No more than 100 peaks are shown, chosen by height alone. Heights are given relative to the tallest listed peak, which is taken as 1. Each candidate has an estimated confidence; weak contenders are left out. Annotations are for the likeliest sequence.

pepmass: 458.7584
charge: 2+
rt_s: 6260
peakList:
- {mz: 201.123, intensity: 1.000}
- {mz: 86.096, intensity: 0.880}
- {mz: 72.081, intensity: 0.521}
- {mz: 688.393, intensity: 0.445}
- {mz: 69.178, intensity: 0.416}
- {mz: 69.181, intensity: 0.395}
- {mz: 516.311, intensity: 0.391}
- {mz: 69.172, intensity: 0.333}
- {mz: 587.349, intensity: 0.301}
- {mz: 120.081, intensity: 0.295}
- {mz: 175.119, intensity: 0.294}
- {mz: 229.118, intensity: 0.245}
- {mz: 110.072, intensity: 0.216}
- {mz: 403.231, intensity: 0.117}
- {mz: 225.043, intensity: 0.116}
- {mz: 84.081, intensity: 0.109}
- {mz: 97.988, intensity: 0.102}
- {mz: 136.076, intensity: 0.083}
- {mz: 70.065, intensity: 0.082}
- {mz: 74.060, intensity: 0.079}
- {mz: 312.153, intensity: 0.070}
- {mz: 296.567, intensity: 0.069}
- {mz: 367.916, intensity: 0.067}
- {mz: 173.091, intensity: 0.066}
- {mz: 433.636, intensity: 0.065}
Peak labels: 74.060 -> imm. T; 86.096 -> imm. L/I; 173.091 -> internal TA; 175.119 -> y1+; 201.123 -> a2+; 229.118 -> b2+; 312.153 -> b3-H2O+; 403.231 -> y3+; 516.311 -> y4+; 587.349 -> y5+; 688.393 -> y6+
Assignment: DLTAILDR
Reliability: 0.99
Other contenders: none found
PTMs: none
Chemical formula: C39H69N11O14
Error: -0.3 ppm
Share of listed intensity explained: 58%
Bond coverage: 5 of 7
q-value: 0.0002
Protein match: Tryptophan--tRNA ligase, cytoplasmic (wars-1, G5EDY2)
Residues the ladder does not order: D1-L2, L6-D7

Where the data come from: The specimen is from Caenorhabditis elegans. Experimental condition: material: whole animals, neuronal proteins labelled by TurboID; genotype: pan-neuronal pkc-1(A160E) gain of function; pan-neuronal TurboID; time: young adult; extract: streptavidin-enriched proteins, total peptides. Proteins were cut into peptides with trypsin. The measurements used Q Exactive HF as the mass spectrometer and HCD for fragmentation.